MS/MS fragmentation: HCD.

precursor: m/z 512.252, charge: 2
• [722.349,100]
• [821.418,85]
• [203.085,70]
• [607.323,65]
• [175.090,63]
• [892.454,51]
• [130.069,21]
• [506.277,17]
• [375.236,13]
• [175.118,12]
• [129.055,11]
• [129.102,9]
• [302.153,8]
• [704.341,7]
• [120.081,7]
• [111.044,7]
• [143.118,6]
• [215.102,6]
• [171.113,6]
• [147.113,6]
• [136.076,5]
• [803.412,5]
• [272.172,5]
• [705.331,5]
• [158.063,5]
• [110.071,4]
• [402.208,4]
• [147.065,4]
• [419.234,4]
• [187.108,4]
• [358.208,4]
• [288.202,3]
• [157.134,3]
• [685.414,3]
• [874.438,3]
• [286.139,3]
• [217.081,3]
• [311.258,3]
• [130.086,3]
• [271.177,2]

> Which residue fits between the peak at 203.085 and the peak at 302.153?
The spacing comes out at 99.068. That corresponds to valine (V), residue mass 99.068.

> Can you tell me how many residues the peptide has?
It contains 9 residues.

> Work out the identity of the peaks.
175.118 [y_1 +R] | 288.202 [y_2 +L] | 375.236 [y_3 +S] | 506.277 [y_4 +M] | 607.323 [y_5 +T] | 722.349 [y_6 +D] | 821.418 [y_7 +V] | 892.454 [y_8 +A] | 203.085 [b_2 +MA] | 302.153 [b_3 +V] | 271.177 [y_2-NH3] | 358.208 [y_3-NH3] | 704.341 [y_6-H2O] | 803.412 [y_7-H2O] | 402.208 [y_7-H2O++] | 874.438 [y_8-H2O] | 175.090 [a_2] | 143.118 [internal-AV-CO] | 171.113 [internal-AV] | 187.108 [internal-VD-CO] | 215.102 [internal-VD] | 217.081 [internal-DT] | 286.139 [internal-AVD]

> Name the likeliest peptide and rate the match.
MAVDTMSLR (confidence 99%)